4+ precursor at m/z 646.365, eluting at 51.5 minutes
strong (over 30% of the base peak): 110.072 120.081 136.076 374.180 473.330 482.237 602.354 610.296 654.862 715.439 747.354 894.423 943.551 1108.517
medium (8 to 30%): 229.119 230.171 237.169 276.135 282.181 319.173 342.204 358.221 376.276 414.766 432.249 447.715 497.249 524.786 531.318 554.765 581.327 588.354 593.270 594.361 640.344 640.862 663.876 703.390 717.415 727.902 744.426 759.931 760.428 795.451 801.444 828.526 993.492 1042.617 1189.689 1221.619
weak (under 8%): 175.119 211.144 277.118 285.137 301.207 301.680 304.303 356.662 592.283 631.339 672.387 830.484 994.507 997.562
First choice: [TMT6plex]-NLHPLN[Deamidated]ELFPLAYIEDPK[TMT6plex]
Confidence in the match: favoured, 80%
Alternatives: [TMT6plex]-N[Deamidated]LHPLNELFPLAYIEDPK[TMT6plex], outside chance, 10%
The doubt is over which residue is modified.
Measured neutral mass: 2581.431 Da
Assignments, assuming the first: immonium H (110.072); immonium F (120.081); immonium Y (136.076); intact tag (230.171); y2^2+ (237.169); int. PLA (282.181); y1 (376.276); y2 (473.330); b7^2+ (524.786); b8^2+ (581.327); y3 (588.354); b3 (594.361); b9^2+ (654.862); b10^2+ (703.390); b11^2+ (759.931); b11^2+ isotope (760.428); b12^2+ (795.451); y5 (830.484)

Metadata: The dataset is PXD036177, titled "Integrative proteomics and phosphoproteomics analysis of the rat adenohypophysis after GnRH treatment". Origin (species): Rattus norvegicus. Sample conditions: material: adenohypophysis; multiplexed conditions: negative control and GnRH (gonadorelin) treated. Proteins were digested with trypsin. MS instrument: Q Exactive HF | fragmentation: HCD.